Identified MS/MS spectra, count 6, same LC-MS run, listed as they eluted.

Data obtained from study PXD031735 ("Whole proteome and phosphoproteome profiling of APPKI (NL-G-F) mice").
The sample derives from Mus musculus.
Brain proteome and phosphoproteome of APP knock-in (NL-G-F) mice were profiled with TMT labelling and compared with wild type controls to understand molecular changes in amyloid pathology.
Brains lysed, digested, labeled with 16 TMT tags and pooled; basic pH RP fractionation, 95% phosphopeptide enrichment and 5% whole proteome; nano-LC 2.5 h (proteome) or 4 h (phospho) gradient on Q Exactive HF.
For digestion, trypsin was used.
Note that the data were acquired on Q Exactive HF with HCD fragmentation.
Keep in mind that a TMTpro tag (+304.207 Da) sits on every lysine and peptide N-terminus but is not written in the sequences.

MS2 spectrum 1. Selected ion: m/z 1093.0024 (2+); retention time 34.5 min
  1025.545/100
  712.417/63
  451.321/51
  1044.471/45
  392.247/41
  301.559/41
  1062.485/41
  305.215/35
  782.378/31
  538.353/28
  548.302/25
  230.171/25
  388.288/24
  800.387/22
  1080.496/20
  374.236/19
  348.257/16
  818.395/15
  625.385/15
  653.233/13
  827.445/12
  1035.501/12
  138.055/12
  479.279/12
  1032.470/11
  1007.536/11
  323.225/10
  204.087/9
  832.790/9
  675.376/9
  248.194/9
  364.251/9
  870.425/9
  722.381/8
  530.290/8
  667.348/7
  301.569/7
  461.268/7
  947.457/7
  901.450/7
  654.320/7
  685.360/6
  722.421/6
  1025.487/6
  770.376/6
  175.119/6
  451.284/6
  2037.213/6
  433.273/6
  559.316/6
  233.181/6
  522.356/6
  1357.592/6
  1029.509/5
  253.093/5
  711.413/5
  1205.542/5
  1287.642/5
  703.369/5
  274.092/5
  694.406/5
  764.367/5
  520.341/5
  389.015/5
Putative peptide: SSS[Phospho]HDFDPTDSSSK
P(correct): 0.95
Modifications: phosphorylation on S3 | Explained intensity: 52% | Cleavages seen: 9 of 13 | Species: Mus musculus | Observed mass: 2183.990 Da
Peak assignments: y1 (451.321), y2 (538.353), y3 (625.385), y4 (712.417), y5 (827.445), y7 (1025.545), y9 (1287.642), b1 (392.247), b2 (479.279), y2-H2O (520.341), y4-H2O (694.406), y7-H2O (1007.536), b2-H2O (461.268), b3-H3PO4 (548.302), b4-H3PO4 (685.360), b5-H3PO4 (800.387), b6-H3PO4 (947.457), b7-H3PO4 (1062.485), a1 (364.251), a2 (451.284), internal HD (253.093), whole tag (305.215)

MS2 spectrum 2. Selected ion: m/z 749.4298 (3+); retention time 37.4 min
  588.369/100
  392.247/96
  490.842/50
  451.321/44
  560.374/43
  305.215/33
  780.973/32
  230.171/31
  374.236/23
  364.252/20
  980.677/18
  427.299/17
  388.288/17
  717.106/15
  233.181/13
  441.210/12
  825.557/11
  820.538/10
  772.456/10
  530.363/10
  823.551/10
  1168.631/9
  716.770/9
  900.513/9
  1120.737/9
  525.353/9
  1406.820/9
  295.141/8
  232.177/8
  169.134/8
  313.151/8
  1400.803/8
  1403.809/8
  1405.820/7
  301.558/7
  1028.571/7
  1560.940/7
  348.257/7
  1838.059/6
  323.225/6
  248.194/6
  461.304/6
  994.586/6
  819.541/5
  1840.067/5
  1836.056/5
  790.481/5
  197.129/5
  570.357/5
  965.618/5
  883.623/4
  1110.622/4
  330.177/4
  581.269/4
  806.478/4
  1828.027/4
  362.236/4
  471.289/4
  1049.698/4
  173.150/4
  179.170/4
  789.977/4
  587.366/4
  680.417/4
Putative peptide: SPVPSQQAS[Phospho]PKK
P(correct): 0.99
Modifications: phosphorylation on S9 | Explained intensity: 68% | Cleavages seen: 8 of 11 | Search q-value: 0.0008 | Species: Mus musculus | Observed mass: 2245.268 Da
Peak assignments: y1 (451.321), y2 (883.623), y3 (980.677), y3^2 (490.842), b1 (392.247), b3 (588.369), b5 (772.456), b6 (900.513), b7 (1028.571), y4-H3PO4 (1049.698), y4-H3PO4^2 (525.353), y5-H3PO4 (1120.737), y9-H3PO4 (1560.940), y9-H3PO4^2 (780.973), b2-H2O (471.289), b3-H2O (570.357), b9-H3PO4 (1168.631), a1 (364.252), a2 (461.304), a3 (560.374), precursor-H3PO4^3 (716.770), internal PV-CO (169.134), internal PV (197.129), internal PSQ-H2O (295.141), internal PSQ (313.151), internal PSQQ (441.210), internal PK (530.363), whole tag (305.215), precursor-H3PO4^3 isotope (717.106)

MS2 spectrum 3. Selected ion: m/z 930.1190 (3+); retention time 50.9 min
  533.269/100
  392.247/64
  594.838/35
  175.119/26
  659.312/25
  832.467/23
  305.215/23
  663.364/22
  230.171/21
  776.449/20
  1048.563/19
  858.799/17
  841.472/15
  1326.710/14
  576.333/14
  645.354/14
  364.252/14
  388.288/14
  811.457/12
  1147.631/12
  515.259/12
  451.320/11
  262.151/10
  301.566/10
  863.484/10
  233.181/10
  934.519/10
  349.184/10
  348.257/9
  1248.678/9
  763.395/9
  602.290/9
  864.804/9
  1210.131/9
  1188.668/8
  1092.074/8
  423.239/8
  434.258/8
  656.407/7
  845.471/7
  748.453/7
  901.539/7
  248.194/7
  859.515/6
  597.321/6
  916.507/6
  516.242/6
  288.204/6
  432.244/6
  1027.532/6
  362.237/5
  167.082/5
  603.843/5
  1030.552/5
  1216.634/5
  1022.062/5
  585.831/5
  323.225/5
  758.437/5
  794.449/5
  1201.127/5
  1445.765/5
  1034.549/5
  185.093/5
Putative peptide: SPSSLSANVTSS[Phospho]PKGS[Phospho]PSSSR
P(correct): 0.90
Also possible: SPSSLSANVTS[Phospho]SPKGS[Phospho]PSSSR (confidence 0.10)
Modifications: phosphorylation on S12 and phosphorylation on S16 | Explained intensity: 62% | Cleavages seen: 13 of 20 | Species: Mus musculus | Observed mass: 2787.335 Da
Peak assignments for the leading candidate: y1 (175.119), y2 (262.151), y3 (349.184), y5 (533.269), b1 (392.247), b3 (576.333), b4 (663.364), b5 (776.449), b6 (863.484), b7 (934.519), b8 (1048.563), b9 (1147.631), b10 (1248.678), y5-H2O (515.259), y5-NH3 (516.242), y6-H3PO4 (602.290), y7-H3PO4 (659.312), y9-H3PO4 (1188.668), y9-H3PO4^2 (594.838), b4-H2O (645.354), b5-H2O (758.437), b6-H2O (845.471), b7-H2O (916.507), b8-H2O (1030.552), a1 (364.252), a5 (748.453), internal PS-H2O (167.082), internal PS (185.093), whole tag (305.215)

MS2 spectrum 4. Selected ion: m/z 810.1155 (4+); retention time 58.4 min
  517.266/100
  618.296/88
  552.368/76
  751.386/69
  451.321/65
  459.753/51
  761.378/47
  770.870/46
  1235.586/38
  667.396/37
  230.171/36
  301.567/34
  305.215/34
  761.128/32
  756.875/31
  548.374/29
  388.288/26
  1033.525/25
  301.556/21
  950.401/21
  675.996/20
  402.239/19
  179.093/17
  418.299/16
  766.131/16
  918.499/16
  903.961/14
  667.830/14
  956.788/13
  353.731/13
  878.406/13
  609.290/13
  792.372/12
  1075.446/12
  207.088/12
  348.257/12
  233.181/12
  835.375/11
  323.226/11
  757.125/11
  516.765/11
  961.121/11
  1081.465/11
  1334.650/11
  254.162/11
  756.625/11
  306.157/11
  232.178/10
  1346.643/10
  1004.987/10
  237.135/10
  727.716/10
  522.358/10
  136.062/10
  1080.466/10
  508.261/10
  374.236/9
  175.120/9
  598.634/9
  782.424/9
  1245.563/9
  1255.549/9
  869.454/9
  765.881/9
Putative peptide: LNRDDDSDVHS[Phospho]PRYS[Phospho]FSDDTK
P(correct): 0.85
Also possible: LNRDDDSDVHS[Phospho]PRY[Phospho]SFSDDTK (confidence 0.05); LNRDDDSDVHS[Phospho]PRYSFS[Phospho]DDTK (confidence 0.05)
Modifications: phosphorylation on S11 and phosphorylation on S15 | Explained intensity: 54% | Cleavages seen: 11 of 20 | Species: Mus musculus | Observed mass: 3236.433 Da
Peak assignments for the leading candidate: y1 (451.321), y2 (552.368), y3 (667.396), y4 (782.424), y5 (869.454), b1 (418.299), b4^2 (402.239), b5 (918.499), b5^2 (459.753), b6 (1033.525), b6^2 (517.266), b8 (1235.586), b8^2 (618.296), b9 (1334.650), b9^2 (667.830), y10-H3PO4^2 (751.386), b6-H2O^2 (508.261), b8-H2O^2 (609.290), b11-H3PO4^2 (770.870), internal VH (237.135), internal PR (254.162), whole tag (305.215)

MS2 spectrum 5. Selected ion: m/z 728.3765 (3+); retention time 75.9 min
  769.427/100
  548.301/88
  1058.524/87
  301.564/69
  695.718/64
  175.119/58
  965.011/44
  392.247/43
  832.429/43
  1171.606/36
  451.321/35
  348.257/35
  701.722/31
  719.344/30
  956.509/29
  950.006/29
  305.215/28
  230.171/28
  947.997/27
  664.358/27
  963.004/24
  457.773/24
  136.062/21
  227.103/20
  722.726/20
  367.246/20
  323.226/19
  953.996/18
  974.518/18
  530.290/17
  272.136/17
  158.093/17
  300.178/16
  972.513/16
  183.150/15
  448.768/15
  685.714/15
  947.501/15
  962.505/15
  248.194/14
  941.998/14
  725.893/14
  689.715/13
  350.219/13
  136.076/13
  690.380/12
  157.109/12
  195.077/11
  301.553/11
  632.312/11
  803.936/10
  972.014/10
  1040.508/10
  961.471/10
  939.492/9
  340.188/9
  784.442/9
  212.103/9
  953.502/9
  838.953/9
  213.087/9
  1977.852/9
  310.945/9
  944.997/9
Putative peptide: SSS[Phospho]PIRLPEISGGQTNR
P(correct): 0.98
Modifications: phosphorylation on S3 | Explained intensity: 50% | Cleavages seen: 10 of 16 | Species: Mus musculus | Observed mass: 2182.108 Da
Peak assignments: y1 (175.119), y6 (632.312), y7 (719.344), y8 (832.429), y9 (961.471), y10 (1058.524), y11 (1171.606), y12^2 (664.358), y14^2 (769.427), b1 (392.247), y1-H2O (157.109), y1-NH3 (158.093), y2-NH3 (272.136), y10-H2O (1040.508), y15-H3PO4^2 (803.936), b3-H3PO4 (548.301), b6-H3PO4^2 (457.773), b13-H3PO4^2 (784.442), precursor-H3PO4^3 (695.718), internal PE (227.103), internal LPE (340.188), internal PIR (367.246), whole tag (305.215)

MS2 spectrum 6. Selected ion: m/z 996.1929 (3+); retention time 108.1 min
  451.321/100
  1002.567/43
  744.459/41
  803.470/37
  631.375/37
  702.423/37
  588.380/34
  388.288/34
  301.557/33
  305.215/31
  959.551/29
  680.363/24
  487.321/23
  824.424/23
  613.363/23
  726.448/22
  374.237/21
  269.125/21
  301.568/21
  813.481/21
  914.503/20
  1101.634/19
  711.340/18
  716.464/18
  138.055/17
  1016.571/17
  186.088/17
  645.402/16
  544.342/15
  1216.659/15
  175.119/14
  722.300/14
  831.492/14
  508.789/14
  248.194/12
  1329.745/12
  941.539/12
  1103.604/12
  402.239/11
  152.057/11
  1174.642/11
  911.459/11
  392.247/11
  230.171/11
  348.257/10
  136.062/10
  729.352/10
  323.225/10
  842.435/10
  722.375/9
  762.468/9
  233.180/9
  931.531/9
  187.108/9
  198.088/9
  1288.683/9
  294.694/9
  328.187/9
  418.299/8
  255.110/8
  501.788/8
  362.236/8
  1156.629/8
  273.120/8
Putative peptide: S[Phospho]LGSLSQGSANATVLDVAQTGGHK
P(correct): 0.99
Modifications: phosphorylation on S1 | Explained intensity: 61% | Cleavages seen: 12 of 23 | Species: Mus musculus | Observed mass: 2985.557 Da
Peak assignments: y1 (451.321), y2 (588.380), y2^2 (294.694), y3 (645.402), y4 (702.423), y5 (803.470), y5^2 (402.239), y6 (931.531), y7 (1002.567), y7^2 (501.788), y8 (1101.634), y9 (1216.659), y10 (1329.745), b4 (729.352), b5 (842.435), y6-NH3 (914.503), b2-H3PO4 (487.321), b3-H3PO4 (544.342), b4-H3PO4 (631.375), b4-H2O (711.340), b5-H3PO4 (744.459), b5-H2O (824.424), b6-H3PO4 (831.492), b6-H2O (911.459), b7-H3PO4 (959.551), b8-H3PO4 (1016.571), b9-H3PO4 (1103.604), b10-H3PO4 (1174.642), b11-H3PO4 (1288.683), internal QG (186.088), internal SQG-H2O (255.110), internal SQG (273.120), internal VLD (328.187), whole tag (305.215)